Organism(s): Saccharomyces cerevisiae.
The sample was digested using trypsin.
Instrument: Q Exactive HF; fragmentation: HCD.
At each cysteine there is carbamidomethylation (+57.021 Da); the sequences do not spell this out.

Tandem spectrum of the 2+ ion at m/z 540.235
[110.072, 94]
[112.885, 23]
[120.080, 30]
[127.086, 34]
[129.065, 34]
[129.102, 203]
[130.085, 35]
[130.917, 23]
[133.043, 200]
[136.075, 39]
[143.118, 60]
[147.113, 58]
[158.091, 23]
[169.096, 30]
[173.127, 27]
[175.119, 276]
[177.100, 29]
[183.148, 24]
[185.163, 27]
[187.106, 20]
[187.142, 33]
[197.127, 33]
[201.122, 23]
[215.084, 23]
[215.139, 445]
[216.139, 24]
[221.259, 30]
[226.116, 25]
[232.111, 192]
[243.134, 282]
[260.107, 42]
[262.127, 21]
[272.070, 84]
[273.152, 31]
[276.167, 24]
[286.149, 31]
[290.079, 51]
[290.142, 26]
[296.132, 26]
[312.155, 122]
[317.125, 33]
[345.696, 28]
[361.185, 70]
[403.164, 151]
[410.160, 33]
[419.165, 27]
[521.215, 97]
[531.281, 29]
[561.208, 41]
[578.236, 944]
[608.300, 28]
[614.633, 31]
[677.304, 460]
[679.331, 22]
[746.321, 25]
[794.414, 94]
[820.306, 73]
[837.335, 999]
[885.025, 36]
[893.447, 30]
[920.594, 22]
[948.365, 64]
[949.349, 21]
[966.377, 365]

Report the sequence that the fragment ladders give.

The neutral mass is 1078.455 Da for the 2+ precursor at m/z 540.235.

y fragments, read from the C-terminus, starting with one water and one proton (19.018):
y1 175.119: +156.101 = R
y? 361.185: +186.066 = a gap that fits W, or A + D, or E + G (order open)
y? 521.215: +160.030 = C(+57.02)
y? 578.236: +57.021 = G
y? 677.304: +99.068 = V
y? 837.335: +160.031 = C(+57.02)
y? 966.377: +129.042 = E
Taking the last y ion from MH+ leaves 113.09 = L/I

Here is the b series, read from the N-terminus and starting from a proton (1.007):
b2 243.134: +242.127 = a gap that fits E + L/I, or K + N (order open)
b3 403.164: +160.030 = C(+57.02)

Result: LECVGC[186.066]R, incomplete where a mass is shown. I and L are not distinguished.

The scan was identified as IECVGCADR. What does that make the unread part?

186.066: AD, 186.064 by calculation
Total: 1078.454 Da calculated, 1078.455 Da from the precursor.

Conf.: confident, 99%
Explained peaks: [(133.04, "Imm-C(cam)"), (158.09, "y1-NH3"), (175.12, "y1"), (215.14, "a2"), (232.11, "internal-CV-CO"), (243.13, "b2"), (260.11, "internal-CV"), (272.07, "internal-EC-H2O"), (290.08, "internal-EC"), (361.19, "y3"), (403.16, "b3"), (521.22, "y4"), (561.21, "y5-NH3"), (578.24, "y5"), (677.30, "y6"), (820.31, "y7-NH3"), (837.34, "y7"), (948.37, "y8-H2O"), (949.35, "y8-NH3"), (966.38, "y8")]